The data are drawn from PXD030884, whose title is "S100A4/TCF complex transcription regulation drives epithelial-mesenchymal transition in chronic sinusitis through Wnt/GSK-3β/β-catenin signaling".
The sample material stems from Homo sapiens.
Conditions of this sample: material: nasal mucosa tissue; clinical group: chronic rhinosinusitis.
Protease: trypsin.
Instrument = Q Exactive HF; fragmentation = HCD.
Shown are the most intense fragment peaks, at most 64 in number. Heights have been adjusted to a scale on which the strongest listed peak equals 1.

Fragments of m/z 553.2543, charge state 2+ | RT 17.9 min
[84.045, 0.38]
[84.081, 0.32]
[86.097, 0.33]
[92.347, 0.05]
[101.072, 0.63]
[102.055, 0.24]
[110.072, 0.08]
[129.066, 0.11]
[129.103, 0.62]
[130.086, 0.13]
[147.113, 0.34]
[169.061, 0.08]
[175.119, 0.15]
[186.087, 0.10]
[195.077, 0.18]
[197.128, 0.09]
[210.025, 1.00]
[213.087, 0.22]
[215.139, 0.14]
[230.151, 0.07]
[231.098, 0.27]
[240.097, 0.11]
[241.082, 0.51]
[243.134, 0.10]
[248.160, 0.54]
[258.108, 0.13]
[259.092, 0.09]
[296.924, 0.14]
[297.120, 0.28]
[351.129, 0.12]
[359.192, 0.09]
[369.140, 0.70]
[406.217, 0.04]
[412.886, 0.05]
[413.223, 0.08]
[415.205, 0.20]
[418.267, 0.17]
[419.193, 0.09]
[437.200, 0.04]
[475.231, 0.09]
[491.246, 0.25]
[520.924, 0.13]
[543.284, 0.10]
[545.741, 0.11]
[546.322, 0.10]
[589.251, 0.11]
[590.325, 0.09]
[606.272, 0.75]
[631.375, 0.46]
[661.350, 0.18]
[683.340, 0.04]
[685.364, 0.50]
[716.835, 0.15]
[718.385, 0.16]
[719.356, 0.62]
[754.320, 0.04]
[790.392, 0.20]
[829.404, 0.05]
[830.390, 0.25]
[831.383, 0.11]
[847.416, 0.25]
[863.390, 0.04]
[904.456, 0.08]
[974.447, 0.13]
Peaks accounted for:
m/z 147.11: y1 +K
m/z 248.16: y2 +T
m/z 491.25: y4 +NE
m/z 606.27: y5 +D
m/z 719.36: y6 +L
m/z 847.42: y7 +Q
m/z 259.09: b2 +EE
m/z 129.10: y1-18
m/z 130.09: y1-17
m/z 230.15: y2-18
m/z 359.19: y3-18
m/z 589.25: y5-17
m/z 829.40: y7-18
m/z 830.39: y7-17
m/z 415.21: y7-18^2
m/z 241.08: b2-18
m/z 369.14: b3-18
m/z 102.06: a1
m/z 231.10: a2
m/z 240.10: internal-EQ-18
m/z 258.11: internal-EQ
m/z 84.05: immonium E-18
m/z 84.08: immonium K-17
m/z 86.10: immonium L/I
m/z 101.07: immonium Q
Best candidate: EEQLDNETK [confident]
Mods: none; Chemical formula: C44H72N12O21; Mass error: +0.5 ppm; Intensity explained: 57%; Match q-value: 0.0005; From protein: Myosin-9 (MYH9, P35579); Position in protein: 1820-1828; Stretches of unproven order: N6-E7